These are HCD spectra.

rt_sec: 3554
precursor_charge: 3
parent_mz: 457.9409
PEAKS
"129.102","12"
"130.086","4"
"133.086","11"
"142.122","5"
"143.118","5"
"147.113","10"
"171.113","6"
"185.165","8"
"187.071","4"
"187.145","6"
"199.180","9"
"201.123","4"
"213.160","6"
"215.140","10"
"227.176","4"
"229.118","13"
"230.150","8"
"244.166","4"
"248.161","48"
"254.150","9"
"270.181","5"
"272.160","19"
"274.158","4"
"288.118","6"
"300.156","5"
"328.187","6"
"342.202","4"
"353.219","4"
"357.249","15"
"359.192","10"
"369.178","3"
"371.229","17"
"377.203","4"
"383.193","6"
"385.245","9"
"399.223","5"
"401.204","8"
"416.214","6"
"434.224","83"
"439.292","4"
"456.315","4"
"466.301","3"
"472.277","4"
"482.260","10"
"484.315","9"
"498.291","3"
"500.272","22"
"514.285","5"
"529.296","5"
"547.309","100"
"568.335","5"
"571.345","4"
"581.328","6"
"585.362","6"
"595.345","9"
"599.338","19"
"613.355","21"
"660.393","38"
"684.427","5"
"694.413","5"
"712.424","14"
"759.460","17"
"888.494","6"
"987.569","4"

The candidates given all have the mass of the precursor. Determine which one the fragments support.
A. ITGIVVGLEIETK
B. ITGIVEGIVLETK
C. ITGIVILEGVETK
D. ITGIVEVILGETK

Which one? D, ITGIVEVILGETK. Count the b and y ions that match: 9 for A, 11 for B, 9 for C and 15 for D.

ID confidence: high, 99%
Ion assignments: y1 at 147.113; y2 at 248.161; y3 at 377.203; y4 at 434.224; y5 at 547.309; y5 2+ at 274.158; y6 at 660.393; y7 at 759.460; y9 at 987.569; b2 at 215.140; b3 at 272.160; b4 at 385.245; b5 at 484.315; b6 at 613.355; b7 at 712.424; y1-H2O at 129.102; y1-NH3 at 130.086; y2-H2O at 230.150; y3-H2O at 359.192; y4-H2O at 416.214; y5-H2O at 529.296; y7-H2O 2+ at 371.229; b3-H2O at 254.150; b5-H2O at 466.301; b6-H2O at 595.345; b7-H2O at 694.413; a2 at 187.145; a3 at 244.166; a4 at 357.249; a5 at 456.315; a6 at 585.362; a7 at 684.427; internal GI-CO at 143.118; internal GI at 171.113; internal IV-CO at 185.165; internal GE at 187.071; internal IL-CO at 199.180; internal VE-CO at 201.123; internal IV at 213.160; internal IL at 227.176; internal VE at 229.118; internal GIV at 270.181; internal GET at 288.118; internal LGE at 300.156; internal VEV at 328.187; internal IVE at 342.202; internal GIVE at 399.223; internal LGET at 401.204